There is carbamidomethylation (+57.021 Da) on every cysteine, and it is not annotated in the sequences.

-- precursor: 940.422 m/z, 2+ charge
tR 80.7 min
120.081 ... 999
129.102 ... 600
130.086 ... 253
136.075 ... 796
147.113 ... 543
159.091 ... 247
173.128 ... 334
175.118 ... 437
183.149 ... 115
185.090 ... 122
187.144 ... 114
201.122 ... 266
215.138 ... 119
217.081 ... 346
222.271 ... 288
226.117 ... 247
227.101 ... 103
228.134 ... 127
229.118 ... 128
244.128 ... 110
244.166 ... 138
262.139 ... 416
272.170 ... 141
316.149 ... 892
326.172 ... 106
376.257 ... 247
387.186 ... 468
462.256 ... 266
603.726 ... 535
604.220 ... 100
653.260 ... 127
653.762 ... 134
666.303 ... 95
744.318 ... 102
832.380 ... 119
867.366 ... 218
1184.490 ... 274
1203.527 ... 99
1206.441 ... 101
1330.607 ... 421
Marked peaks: 147.113 is y1, 262.139 is y2, 462.256 is y4, 1330.607 is y12, 832.380 is y15++, 217.081 is b2, 316.149 is b3, 387.186 is b4, 1206.441 is b11, 129.102 is y1-H2O, 130.086 is y1-NH3, 244.128 is y2-H2O, 173.128 is int. IS-CO, 201.122 is int. IS, 226.117 is int. PAG, 229.118 is int. ID, 120.081 is imm F, 136.075 is imm Y
Peptide call: TDVAYPAGFMDVISIDK plus a calcium ion in place of two protons (+37.947 Da), site not determined
Match confidence: probable, 90%
Lower-ranked matches: none
Organism: Mus musculus

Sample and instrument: The sample originates from Mus musculus. Lysis in urea/thiourea/SDS buffer, DTT reduction, IAM alkylation, trypsin digestion; high-pH reversed-phase fractionation into five fractions; Ultimate 3000 nanoLC with Q Exactive HF data-dependent MS/MS. The sample: material: male germ cells; fraction: fraction 3. Proteins were cut into peptides with trypsin. MS2 spectra: HCD, acquired on Q Exactive HF.